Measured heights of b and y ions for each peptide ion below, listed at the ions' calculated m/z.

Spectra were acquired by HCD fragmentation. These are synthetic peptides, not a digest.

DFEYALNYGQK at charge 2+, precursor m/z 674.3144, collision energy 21
147.113,28.2 y1
263.103,72.4 b2
332.193,26.3 y3
392.145,84.2 b3
495.256,16.7 y4
543.267,22.5 y9^2
555.209,19.8 b4
609.299,50.6 y5
626.246,31.5 b5
722.383,71.0 y6
739.330,17.3 b6
793.420,100.0 y7
956.484,91.2 y8
1085.526,49.8 y9

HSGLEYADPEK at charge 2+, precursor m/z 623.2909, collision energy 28
147.113,16.2 y1
225.098,35.4 b2
276.155,4.6 y2
282.120,2.8 b3
373.208,100.0 y3
395.204,5.0 b4
485.717,1.5 b9^2
488.235,6.2 y4
524.246,10.6 b5
559.272,4.4 y5
687.310,4.5 b6
722.336,7.1 y6
758.347,6.2 b7
851.378,10.0 y7
873.374,60.4 b8
964.462,3.0 y8
1021.484,24.1 y9
1099.469,9.6 b10
1108.516,24.5 y10

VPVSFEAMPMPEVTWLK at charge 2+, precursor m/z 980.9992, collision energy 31
147.113,7.2 y1
197.128,65.3 b2
260.197,9.1 y2
296.197,14.0 b3
383.229,16.1 b4
446.276,15.3 y3
530.297,4.5 b5
547.324,23.2 y4
646.392,10.0 y5
659.340,13.6 b6
730.377,24.5 b7
833.404,1.5 y14^2
861.417,15.5 b8
872.488,40.3 y7
931.465,3.8 y16^2
1003.528,4.4 y8
1089.511,6.5 b10
1100.581,100.0 y9
1231.621,21.3 y10
1302.658,19.8 y11
1315.606,1.4 b12
1414.675,2.1 b13
1431.701,14.4 y12
1578.770,5.2 y13
1665.802,7.4 y14
1764.870,1.9 y15

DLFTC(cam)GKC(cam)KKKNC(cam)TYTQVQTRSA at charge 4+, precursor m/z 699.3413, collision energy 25
177.087,6.6 y2
229.118,21.3 b2
281.651,8.2 y5^2
434.236,33.2 y4
562.286,100.0 y14^3
562.294,100.0 y5
635.632,14.8 b15^3
661.363,79.8 y6
669.315,44.0 b16^3
712.001,39.5 b17^3
745.024,43.9 b18^3
789.421,27.3 y7
807.060,22.9 y20^3
856.082,17.9 y21^3
890.469,37.5 y8
1003.468,9.5 b16^2
1067.498,25.1 b17^2

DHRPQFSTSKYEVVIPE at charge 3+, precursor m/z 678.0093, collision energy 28
148.060,3.1 y1
245.113,100.0 y2
253.093,2.3 b2
358.197,2.6 y3
391.191,0.8 b6^2
409.194,5.1 b3
434.707,0.3 b7^2
592.794,1.4 b10^2
674.326,1.4 b11^2
738.847,5.7 b12^2
781.374,2.0 b6
788.381,15.0 b13^2
837.915,26.5 b14^2
868.406,1.0 b7
894.457,28.1 b15^2
969.454,1.0 b8
1056.486,1.3 b9
1184.581,0.8 b10

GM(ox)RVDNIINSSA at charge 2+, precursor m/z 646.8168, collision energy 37
177.087,30.9 y2
264.119,9.1 y3
345.155,4.4 b6^2
378.162,3.5 y4
401.697,9.5 b7^2
460.234,2.8 b4
491.246,0.9 y5
575.261,18.8 b5
689.304,61.2 b6
802.388,100.0 b7
915.472,27.9 b8
1029.515,8.4 b9
1088.569,2.1 y10

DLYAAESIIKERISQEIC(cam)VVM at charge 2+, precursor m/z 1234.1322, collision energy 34
150.058,4.7 y1
229.118,41.1 b2
249.127,16.8 y2
348.195,5.1 y3
392.182,100.0 b3
463.219,79.6 b4
508.226,14.2 y4
534.256,55.9 b5
663.298,42.3 b6
695.372,6.2 b12^2
750.330,29.3 b7
859.460,16.5 b15^2
859.471,16.5 y14^2
863.415,11.3 b8
923.981,67.7 b16^2
976.499,12.7 b9
980.523,44.9 b17^2
1038.545,9.0 y18^2
1060.538,68.8 b18^2
1110.073,44.8 b19^2
1120.077,5.7 y19^2
1159.607,36.9 b20^2
1233.636,50.2 b11
1234.628,78.4 y10
1363.671,13.2 y11
1389.737,6.1 b12
1491.766,10.9 y12
1502.821,5.1 b13
1604.850,10.8 y13

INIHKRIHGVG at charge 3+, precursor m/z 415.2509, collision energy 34
175.108,7.2 y2
228.134,46.6 b2
369.188,14.0 y4
452.267,100.0 y8^2
508.809,21.5 y9^2
535.323,31.2 b9^2
565.831,67.5 y10^2
638.373,21.8 y6
766.468,66.1 y7
903.527,51.0 y8

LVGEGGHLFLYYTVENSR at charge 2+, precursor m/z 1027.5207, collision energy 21
175.119,19.7 y1
505.237,17.0 y4
513.267,12.7 b6
650.326,31.1 b7
705.353,15.5 y6
725.872,18.5 b13^2
763.410,65.0 b8
771.391,15.1 y12^2
799.902,11.3 y13^2
828.412,52.7 y14^2
868.416,44.7 y7
910.478,48.0 b9
921.444,100.0 y16^2
1023.562,51.5 b10
1031.479,61.4 y8
1144.563,46.2 y9
1186.625,40.3 b11
1291.632,67.8 y10
1349.689,24.0 b12
1404.716,27.7 y11
1450.737,56.1 b13

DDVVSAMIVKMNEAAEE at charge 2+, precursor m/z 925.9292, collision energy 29
148.060,18.4 y1
231.061,15.0 b2
277.103,17.4 y2
330.130,100.0 b3
348.140,10.9 y3
419.177,4.8 y4
429.198,25.7 b4
516.230,11.6 b5
548.220,3.0 y5
587.267,21.9 b6
716.844,10.7 b13^2
718.308,30.1 b7
793.303,3.5 y7
831.392,23.4 b8
921.398,34.9 y8
930.460,14.0 b9
1020.467,31.9 y9
1133.551,20.3 y10
1189.596,5.8 b11
1264.591,19.7 y11
1303.638,4.1 b12
1422.660,15.6 y13
1432.681,3.0 b13